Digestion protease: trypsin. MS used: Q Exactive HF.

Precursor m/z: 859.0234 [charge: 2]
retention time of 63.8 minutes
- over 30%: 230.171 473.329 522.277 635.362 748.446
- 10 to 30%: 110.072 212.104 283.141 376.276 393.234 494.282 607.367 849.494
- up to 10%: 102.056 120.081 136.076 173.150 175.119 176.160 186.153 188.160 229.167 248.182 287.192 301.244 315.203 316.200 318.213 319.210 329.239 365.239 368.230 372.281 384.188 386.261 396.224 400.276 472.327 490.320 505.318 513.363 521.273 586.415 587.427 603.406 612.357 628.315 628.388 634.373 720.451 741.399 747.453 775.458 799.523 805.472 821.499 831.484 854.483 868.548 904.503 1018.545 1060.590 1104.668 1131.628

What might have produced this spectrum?
[TMT6plex]-YEILTPNAIPK[TMT6plex] (0.99)

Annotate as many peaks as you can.
y2 (473.329); tag ion (230.171); b2 (522.277); b3 (635.362); b4 (748.446); y1 (376.276); b5 (849.494); internal-PNA (283.141); b1 (393.234); a2 (494.282); internal-PN (212.104); a3 (607.367); a1 (365.239); b5-H2O (831.484); y6 (868.548); b7 (1060.590); internal-TPNA (384.188); a4 (720.451); b8 (1131.628); imm Y (136.076); y3 (586.415); a5 (821.499); imm E (102.056); internal-PNAI (396.224)